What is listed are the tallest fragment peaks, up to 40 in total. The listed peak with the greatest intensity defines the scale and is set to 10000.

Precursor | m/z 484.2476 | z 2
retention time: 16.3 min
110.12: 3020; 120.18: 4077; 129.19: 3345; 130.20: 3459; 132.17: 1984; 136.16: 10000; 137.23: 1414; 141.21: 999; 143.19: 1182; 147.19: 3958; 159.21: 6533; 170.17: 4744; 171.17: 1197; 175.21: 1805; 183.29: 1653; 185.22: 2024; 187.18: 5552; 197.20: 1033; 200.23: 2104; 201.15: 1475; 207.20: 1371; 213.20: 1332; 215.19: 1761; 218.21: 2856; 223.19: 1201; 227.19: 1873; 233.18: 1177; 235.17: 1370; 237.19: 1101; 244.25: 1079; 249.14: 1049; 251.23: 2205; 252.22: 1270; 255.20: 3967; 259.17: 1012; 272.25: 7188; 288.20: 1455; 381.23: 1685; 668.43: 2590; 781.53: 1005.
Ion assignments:
147.19: y(1) +K
218.21: y(2) +A
381.23: y(3) +Y
668.43: y(6) +ADT
781.53: y(7) +I
129.19: y(1)-18
200.23: y(2)-18
272.25: a(2)
136.16: Y immonium
Shortlist:
1. WIADTYAK (near certain, 99%)
Modifications: none
Formula: C46H66N10O13
Protein's organism: Apis mellifera

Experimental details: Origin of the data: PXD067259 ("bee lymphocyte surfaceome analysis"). The sample was prepared from Apis mellifera. Hemolymph hemocytes pelleted, washed with EDTA-DPBS or EDTA-ABC, cell-surface shaving with trypsin 1 h at 37°C, supernatant further digested 16 h, Omix tip cleanup; nano LC (uPAC column) on Orbitrap Exploris 240, 60 min DDA shotgun. Conditions of this sample: material: hemocytes; extract: cell-surface tryptic shaving peptides. Protease for the digest: trypsin. Acquired on Orbitrap Exploris 240 with HCD. MS2 resolution: low (0.5 m/z tolerance).